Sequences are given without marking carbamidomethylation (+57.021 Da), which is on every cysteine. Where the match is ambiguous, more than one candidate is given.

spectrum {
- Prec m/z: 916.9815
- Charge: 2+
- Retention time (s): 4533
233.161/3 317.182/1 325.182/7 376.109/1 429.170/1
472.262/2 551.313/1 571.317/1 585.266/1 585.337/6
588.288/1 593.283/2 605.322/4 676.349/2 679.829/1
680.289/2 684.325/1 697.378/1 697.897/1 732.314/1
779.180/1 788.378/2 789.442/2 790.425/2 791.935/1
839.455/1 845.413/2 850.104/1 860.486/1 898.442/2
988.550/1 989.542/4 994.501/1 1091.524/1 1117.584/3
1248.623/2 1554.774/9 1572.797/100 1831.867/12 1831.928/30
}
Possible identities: {"FIPQVMEAGALATLSER": 0.90}
Molecular formula: C81H133N21O25S
Theoretical neutral mass: 1831.9502 Da
Mass error: -1.0 ppm
Bonds covered: 7 of 16
Measured neutral mass: 1831.948 Da
Order not shown by the fragments: F1-I2, P3-V5, A8-G9, L11-A12, T13-R17
Fragment annotation:
* 1572.80 = y15
* 1554.77 = y15-H2O
* 585.34 = b5
* 605.32 = y5
* 1117.58 = y11
* 233.16 = a2
* 789.44 = y7
* 1248.62 = y12
* 898.44 = b8-H2O
* 845.41 = b7
* 588.29 = y5-NH3
* 585.27 = int PQVME
* 860.49 = y8
* 988.55 = y10

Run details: Digestion was done with trypsin.